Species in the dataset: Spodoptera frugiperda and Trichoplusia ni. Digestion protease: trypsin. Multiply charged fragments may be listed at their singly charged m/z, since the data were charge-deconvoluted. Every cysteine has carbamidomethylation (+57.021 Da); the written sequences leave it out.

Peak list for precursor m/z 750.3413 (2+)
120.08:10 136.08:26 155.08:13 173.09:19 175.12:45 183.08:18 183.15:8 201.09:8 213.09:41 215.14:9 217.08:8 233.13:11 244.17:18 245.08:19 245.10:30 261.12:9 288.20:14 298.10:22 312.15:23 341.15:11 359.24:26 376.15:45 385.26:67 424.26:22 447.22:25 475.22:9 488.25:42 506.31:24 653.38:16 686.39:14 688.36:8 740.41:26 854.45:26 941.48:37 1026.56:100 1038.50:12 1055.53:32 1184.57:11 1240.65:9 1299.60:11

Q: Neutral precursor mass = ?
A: 1498.668 Da. Working: subtract the proton mass 1.00728 from the m/z, then multiply by 2.

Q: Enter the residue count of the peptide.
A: Number of residues: 13.

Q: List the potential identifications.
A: EADENSNSFFALR (confidence 0.99)

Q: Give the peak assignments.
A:
120.08,F immonium
173.09,a2
175.12,y1
183.08,b2-H2O
201.09,b2
288.20,y2
298.10,b3-H2O
359.24,y3
506.31,y4
653.38,y5
740.41,y6
854.45,y7
941.48,y8
1038.50,y9-NH3
1055.53,y9
1184.57,y10
1299.60,y11